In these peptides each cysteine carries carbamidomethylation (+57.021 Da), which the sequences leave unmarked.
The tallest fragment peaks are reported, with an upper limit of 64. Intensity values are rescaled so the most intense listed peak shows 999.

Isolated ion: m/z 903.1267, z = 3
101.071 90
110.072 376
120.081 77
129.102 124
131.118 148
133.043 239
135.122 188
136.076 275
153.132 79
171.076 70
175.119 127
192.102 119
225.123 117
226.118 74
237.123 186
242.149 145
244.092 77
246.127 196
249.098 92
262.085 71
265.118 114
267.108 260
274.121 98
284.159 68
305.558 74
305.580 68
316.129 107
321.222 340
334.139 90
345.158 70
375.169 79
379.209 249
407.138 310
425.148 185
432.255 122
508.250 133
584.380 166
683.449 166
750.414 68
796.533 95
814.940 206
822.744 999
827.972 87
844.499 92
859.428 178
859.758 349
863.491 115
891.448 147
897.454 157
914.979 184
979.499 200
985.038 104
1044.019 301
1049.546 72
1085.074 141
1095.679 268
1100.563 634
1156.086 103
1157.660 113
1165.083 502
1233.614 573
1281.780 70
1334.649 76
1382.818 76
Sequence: IQHELEEAEERADIAESQVNKLR
Estimated confidence: low, 50%
Close rivals: LQHELEEAEERADIAESQVNKLR (low, 50%)
These differ only by I and L, which have the same mass.
Observed mass: 2706.358 Da
Labelled peaks for the leading candidate:
  175.12 y1+ +R
  844.50 y7+
  1157.66 y10+ +IAE
  750.41 y13++ +RAD
  814.94 y14++ +E
  914.98 y16++ +AE
  979.50 y17++ +E
  1044.02 y18++ +E
  1100.56 y19++ +L
  1165.08 y20++ +E
  1233.61 y21++ +H
  822.74 y21+++
  242.15 b2+ +IQ
  379.21 b3+ +H
  508.25 b4+ +E
  1156.09 y20-H2O++
  225.12 b2-NH3+
  897.45 precursor-NH3+++
  101.07 Imm-Q
  110.07 Imm-H

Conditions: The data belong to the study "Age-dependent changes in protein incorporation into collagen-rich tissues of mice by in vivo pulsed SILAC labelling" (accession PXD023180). The biological source of the sample is Mus musculus. Experimental condition: treatment: pulsed SILAC heavy lysine diet. Enzyme: trypsin. Fragmentation was done with HCD.